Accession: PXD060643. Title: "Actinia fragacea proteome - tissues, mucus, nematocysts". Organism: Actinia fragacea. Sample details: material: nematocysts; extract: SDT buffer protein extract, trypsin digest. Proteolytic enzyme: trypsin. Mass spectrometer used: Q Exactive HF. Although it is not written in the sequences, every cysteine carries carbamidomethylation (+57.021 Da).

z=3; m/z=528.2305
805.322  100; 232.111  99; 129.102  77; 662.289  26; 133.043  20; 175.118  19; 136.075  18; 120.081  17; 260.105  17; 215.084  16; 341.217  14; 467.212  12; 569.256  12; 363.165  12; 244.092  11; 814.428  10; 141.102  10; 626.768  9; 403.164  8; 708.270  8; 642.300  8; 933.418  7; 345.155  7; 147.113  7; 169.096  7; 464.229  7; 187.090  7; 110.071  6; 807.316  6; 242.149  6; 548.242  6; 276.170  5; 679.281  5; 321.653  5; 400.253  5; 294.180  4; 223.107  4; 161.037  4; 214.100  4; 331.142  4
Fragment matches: y1 at 175.118, y5 at 548.242, y6 at 708.270, y7 at 805.322, y7++ at 403.164, y8 at 933.418, y8++ at 467.212, y10++ at 569.256, y11++ at 626.768, y12++ at 662.289, b2 at 260.105, b3 at 331.142, a1 at 133.043, a2 at 232.111, int ADG at 244.092, int FK at 276.170, immonium F at 120.081
Match: CVADGFKPCGNSDR, almost certain
Intensity explained: 60% | From protein: Uncharacterized protein LOC116288606 (LOC116288606, A0A6P8H717) | Residues the ladder does not order: C1-V2, G5-F6, G10-D13